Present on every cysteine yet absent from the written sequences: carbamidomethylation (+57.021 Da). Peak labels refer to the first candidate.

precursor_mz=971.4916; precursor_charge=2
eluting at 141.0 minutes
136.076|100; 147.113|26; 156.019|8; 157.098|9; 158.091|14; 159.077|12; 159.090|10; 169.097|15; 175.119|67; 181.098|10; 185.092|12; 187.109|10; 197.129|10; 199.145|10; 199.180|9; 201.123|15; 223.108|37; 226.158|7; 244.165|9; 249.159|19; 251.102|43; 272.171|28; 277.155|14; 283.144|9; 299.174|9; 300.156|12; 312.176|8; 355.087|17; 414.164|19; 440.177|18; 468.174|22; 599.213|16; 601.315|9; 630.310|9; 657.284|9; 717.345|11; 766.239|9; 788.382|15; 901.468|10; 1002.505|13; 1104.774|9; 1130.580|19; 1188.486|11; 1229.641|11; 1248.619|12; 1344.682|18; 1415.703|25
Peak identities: [(175.119, "y1 +R"), (312.176, "y2 +H"), (630.310, "y5 +GFN"), (717.345, "y6 +S"), (788.382, "y7 +A"), (901.468, "y8 +I"), (1002.505, "y9 +T"), (1130.580, "y10 +Q"), (1229.641, "y11 +V"), (1344.682, "y12 +D"), (1415.703, "y13 +A"), (251.102, "b2 +SY"), (414.164, "b3 +Y"), (158.091, "y1-NH3"), (223.108, "a2"), (159.077, "internal AS"), (249.159, "internal YL-CO"), (277.155, "internal YL"), (300.156, "internal LAD"), (136.076, "Y immonium")]
Call: SYYLADVQTIASGFNHR (0.90)
Formula: C87H128N24O27; Precursor error: +15.7 ppm; Intensity explained: 58%; Backbone bonds with an ion: 13 of 16; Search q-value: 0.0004; Protein match: Ion transport domain-containing protein (CHLRE_10g434600v5, A0A2K3DA34); Species: Chlamydomonas reinhardtii; Residues whose order the peaks leave open: S1-Y2, G13-N15

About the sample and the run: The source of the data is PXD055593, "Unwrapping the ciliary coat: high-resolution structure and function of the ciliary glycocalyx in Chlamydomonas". Material from Chlamydomonas reinhardtii was analysed. Recorded for this sample: strain: M32; genotype: wild type; material: isolated cilia. Enzymatic digestion was performed using trypsin. The spectra come from Q Exactive HF, and fragmentation was by HCD.